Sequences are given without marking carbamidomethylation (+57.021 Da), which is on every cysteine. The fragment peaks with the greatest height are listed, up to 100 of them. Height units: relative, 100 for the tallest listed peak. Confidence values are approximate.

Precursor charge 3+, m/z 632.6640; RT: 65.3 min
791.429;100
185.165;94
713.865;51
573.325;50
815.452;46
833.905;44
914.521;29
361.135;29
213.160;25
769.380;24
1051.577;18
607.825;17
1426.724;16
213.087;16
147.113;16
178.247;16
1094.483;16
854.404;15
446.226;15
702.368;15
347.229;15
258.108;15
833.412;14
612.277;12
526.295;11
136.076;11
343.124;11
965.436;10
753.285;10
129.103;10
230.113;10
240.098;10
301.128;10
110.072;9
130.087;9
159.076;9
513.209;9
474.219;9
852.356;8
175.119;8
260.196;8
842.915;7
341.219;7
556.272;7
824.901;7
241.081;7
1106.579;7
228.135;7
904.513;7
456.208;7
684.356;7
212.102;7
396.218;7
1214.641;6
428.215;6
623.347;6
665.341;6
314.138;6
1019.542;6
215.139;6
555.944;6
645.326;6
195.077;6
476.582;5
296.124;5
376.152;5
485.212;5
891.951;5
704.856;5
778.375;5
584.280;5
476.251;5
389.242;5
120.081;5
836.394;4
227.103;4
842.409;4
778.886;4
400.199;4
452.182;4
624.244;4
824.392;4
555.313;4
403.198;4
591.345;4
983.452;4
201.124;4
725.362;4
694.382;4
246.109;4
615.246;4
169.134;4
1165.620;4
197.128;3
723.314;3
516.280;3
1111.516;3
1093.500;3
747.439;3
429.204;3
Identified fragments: {"y(1) +K": 147.113, "y(2) +L": 260.196, "y(3) +S": 347.229, "y(5) +PE": 573.325, "y(6) +E": 702.368, "y(7) +L": 815.452, "y(8) +V": 914.521, "y(9) +H": 1051.577, "y(9) 2+": 526.295, "y(10) +Y": 1214.641, "y(10) 2+": 607.825, "y(11) 2+ +D": 665.341, "y(12) +P": 1426.724, "y(12) 2+": 713.865, "y(14) 2+ +QE": 842.409, "y(15) 2+ +V": 891.951, "b(2) +LV": 213.160, "b(3) +Q": 341.219, "y(1)-H2O": 129.103, "y(1)-NH3": 130.087, "y(5)-H2O": 555.313, "y(6)-H2O": 684.356, "y(12)-H2O 2+": 704.856, "y(13)-H2O 2+": 769.380, "y(14)-H2O 2+": 833.412, "y(14)-NH3 2+": 833.905, "b(8)-NH3": 965.436, "a(2)": 185.165, "internal-SL": 201.124, "internal-PD": 213.087, "internal-EP": 227.103, "internal-VQ": 228.135, "internal-QE-CO": 230.113, "internal-QE-H2O": 240.098, "internal-QE": 258.108, "internal-PES-H2O": 296.124, "internal-YH": 301.128, "internal-PES": 314.138, "internal-PDY": 376.152, "internal-YHV": 400.199, "internal-PDYH": 513.209, "internal-PDYHV": 612.277, "internal-PDYHVL": 725.362, "immonium H": 110.072, "immonium Y": 136.076, "y(14) 2+ isotope": 842.915}
Proposed sequence: LVQEPDYHVLEPESLK
Est. probability: 0.99
Mods: none
Theoretical neutral mass: 1894.9676 Da
Share of listed intensity explained: 61%
Bonds covered: 14 of 15
Termini: one end was not made by the enzyme
Order not fixed by the main ion series: P12-E13

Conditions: The sample was sourced from Moorella thermoacetica ATCC 39073. The sample: strain: ATCC 39073. Proteins were cut into peptides with trypsin. Instrument: Orbitrap Fusion Lumos; fragmentation: HCD.